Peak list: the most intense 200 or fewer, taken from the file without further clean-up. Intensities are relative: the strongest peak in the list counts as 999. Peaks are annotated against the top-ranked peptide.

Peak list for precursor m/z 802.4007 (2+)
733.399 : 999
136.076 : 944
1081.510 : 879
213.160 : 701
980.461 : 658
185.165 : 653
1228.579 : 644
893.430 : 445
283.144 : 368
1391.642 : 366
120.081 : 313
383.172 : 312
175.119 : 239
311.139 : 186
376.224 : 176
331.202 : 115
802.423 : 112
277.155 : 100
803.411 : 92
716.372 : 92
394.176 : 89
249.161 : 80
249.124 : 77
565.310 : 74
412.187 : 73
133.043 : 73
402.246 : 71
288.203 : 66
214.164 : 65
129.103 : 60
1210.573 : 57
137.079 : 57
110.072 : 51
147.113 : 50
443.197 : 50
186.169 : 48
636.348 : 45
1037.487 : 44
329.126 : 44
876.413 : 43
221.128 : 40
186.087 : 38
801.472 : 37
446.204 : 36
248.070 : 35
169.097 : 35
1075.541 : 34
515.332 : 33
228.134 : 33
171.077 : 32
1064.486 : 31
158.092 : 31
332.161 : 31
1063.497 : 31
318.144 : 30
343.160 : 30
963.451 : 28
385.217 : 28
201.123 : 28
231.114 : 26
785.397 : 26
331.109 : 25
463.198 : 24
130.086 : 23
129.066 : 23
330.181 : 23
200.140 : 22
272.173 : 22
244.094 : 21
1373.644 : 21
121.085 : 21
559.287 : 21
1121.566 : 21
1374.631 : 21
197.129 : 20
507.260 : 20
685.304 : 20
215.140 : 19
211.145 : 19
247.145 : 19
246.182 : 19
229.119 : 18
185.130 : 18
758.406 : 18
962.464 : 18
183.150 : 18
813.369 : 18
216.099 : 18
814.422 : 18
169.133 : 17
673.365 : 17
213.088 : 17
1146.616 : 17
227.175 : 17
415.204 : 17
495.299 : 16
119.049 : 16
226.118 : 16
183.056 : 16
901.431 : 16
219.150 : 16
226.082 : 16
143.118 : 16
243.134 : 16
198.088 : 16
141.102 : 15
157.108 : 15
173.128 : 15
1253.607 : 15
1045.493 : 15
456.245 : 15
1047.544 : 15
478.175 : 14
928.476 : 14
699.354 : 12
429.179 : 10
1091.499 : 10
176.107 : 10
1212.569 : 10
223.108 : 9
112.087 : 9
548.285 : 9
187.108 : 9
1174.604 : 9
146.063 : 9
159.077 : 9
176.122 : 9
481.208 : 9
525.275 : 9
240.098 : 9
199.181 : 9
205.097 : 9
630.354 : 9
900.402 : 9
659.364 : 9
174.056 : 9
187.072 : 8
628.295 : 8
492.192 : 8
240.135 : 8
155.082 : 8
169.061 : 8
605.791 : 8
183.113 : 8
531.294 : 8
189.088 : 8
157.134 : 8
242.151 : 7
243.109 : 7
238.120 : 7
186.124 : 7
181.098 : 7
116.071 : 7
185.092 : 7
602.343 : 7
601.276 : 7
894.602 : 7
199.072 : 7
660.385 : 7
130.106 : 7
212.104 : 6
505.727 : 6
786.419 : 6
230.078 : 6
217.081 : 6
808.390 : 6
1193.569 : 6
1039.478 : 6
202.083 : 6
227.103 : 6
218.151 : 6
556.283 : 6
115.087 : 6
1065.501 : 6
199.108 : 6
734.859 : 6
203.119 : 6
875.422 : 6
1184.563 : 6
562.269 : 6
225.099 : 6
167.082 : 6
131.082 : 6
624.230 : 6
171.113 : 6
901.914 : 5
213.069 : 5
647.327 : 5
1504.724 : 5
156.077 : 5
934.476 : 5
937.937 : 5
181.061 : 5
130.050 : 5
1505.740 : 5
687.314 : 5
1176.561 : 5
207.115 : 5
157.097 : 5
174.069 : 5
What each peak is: 175.12 = y1; 288.20 = y2; 402.25 = y3; 565.31 = y4; 636.35 = y5; 733.40 = y6; 893.43 = y7; 980.46 = y8; 1081.51 = y9; 1228.58 = y10; 1391.64 = y11; 1504.72 = y12; 213.16 = b2; 376.22 = b3; 157.11 = y1-H2O; 158.09 = y1-NH3; 385.22 = y3-NH3; 548.29 = y4-NH3; 716.37 = y6-NH3; 1063.50 = y9-H2O; 1064.49 = y9-NH3; 1210.57 = y10-H2O; 605.79 = y10-H2O++; 687.31 = y11-H2O++; 185.17 = a2; 141.10 = int. PA-CO; 169.10 = int. PA; 171.08 = int. TS-H2O; 189.09 = int. TS; 200.14 = int. NL-CO; 221.13 = int. FT-CO; 228.13 = int. NL; 231.11 = int. FT-H2O; 248.07 = int. SC[Carbamidomethyl]; 249.12 = int. FT; 249.16 = int. LY-CO; 277.16 = int. LY; 283.14 = int. YF-CO; 311.14 = int. YF; 329.13 = int. C[Carbamidomethyl]PA; 332.16 = int. PAY; 394.18 = int. YFT-H2O; 412.19 = int. YFT; 446.20 = int. PAYN; 492.19 = int. C[Carbamidomethyl]PAY; 559.29 = int. PAYNL; 112.09 = immonium R-NH3; 120.08 = immonium F; 133.04 = immonium C(cam); 136.08 = immonium Y; 121.09 = immonium F 13C; 137.08 = immonium Y 13C; 176.12 = y1 13C; 186.17 = a2 13C; 214.16 = b2 13C; 1505.74 = y12 13C
Shortlist:
  VLYFTSC[Carbamidomethyl]PAYNLR (99%)
Calculated monoisotopic mass: 1602.7864 Da
Precursor error: +0.2 ppm
Backbone bonds with an ion: 12 of 12
Observed mass: 1602.787 Da

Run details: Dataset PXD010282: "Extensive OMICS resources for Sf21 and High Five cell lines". The study's record names Spodoptera frugiperda and Trichoplusia ni. Recorded for this sample: strain: Sf21; material: cells; extract: tryptic peptides, high pH reversed-phase prefractionated; method: MaxQuant Andromeda peak list, HCD FTMS. Enzyme used for proteolysis: trypsin. Charge deconvolution was applied to those fragments whose charge was readable.